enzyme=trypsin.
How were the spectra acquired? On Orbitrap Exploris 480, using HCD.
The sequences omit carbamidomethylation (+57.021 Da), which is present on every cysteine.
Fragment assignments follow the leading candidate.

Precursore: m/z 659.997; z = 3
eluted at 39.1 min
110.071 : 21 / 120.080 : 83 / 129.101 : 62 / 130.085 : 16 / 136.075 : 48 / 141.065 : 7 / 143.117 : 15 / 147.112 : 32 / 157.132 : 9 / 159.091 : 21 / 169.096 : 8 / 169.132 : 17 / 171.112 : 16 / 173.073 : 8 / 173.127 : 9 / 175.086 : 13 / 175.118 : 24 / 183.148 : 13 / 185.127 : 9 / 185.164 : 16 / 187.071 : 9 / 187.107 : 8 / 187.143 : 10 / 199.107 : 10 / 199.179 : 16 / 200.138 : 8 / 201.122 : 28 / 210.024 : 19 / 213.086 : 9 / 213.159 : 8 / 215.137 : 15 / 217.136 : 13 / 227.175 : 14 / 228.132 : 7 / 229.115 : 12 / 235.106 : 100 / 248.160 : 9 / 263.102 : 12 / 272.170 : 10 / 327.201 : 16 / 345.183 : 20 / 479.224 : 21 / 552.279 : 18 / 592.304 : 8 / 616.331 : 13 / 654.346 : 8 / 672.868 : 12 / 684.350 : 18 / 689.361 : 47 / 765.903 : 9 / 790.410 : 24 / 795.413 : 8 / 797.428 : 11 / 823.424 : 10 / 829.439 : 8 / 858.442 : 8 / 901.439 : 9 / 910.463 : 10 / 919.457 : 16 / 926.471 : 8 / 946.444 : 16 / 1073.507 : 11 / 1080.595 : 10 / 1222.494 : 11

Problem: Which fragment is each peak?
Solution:
m/z 147.112: y1
m/z 248.160: y2
m/z 479.224: y4
m/z 592.304: y5
m/z 689.361: y6
m/z 345.183: y6++
m/z 790.410: y7
m/z 919.457: y8
m/z 858.442: y15++
m/z 263.102: b2
m/z 946.444: b8
m/z 129.101: y1-H2O
m/z 130.085: y1-NH3
m/z 901.439: y8-H2O
m/z 235.106: a2
m/z 327.201: int PTK
m/z 684.350: int PTKLED
m/z 120.080: imm(F)

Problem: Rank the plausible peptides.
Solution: DFPTKLEDIETPICATK (confidence 99%)